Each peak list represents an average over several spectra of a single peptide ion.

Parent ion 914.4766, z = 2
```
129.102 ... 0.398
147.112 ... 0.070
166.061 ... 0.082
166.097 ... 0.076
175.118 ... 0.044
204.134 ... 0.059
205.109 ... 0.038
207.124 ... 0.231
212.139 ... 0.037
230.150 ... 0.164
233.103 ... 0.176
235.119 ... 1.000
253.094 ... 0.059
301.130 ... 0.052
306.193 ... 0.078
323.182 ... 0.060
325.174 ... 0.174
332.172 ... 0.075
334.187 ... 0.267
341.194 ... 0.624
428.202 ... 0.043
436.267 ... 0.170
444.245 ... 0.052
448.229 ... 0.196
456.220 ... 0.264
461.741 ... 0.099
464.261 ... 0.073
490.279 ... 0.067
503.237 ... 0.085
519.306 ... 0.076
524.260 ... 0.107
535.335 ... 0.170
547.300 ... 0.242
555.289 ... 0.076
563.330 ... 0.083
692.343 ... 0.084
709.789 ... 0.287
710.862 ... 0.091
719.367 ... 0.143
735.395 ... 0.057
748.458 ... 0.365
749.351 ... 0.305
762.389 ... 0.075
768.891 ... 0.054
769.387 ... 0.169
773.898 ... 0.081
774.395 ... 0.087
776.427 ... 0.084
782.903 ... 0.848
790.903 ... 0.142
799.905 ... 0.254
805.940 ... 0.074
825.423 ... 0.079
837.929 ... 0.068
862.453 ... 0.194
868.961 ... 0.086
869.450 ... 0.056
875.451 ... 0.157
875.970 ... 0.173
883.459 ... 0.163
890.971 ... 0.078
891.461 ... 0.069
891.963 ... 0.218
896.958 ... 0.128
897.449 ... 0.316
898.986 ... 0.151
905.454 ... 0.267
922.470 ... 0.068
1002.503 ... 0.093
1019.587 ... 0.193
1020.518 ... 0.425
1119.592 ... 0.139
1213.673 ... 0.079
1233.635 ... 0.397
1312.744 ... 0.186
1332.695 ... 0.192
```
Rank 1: TKP[+31.9898]HVNVGTIGHVDHGK, 99%
Elemental formula: C78H126N26O25
Fragment matches:
147.112	y1 +K
204.134	y2 +G
341.194	y3 +H
456.220	y4 +D
555.289	y5 +V
692.343	y6 +H
862.453	y8 +IG
1020.518	y10 +GT
1119.592	y11 +V
1233.635	y12 +N
1332.695	y13 +V
799.905	y15++ +P[+31.9898]H
230.150	b2 +TK
129.102	y1-H2O
323.182	y3-H2O
1002.503	y10-H2O
790.903	y15-H2O++
212.139	b2-H2O

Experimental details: Sample from Escherichia coli. Fragmented using HCD.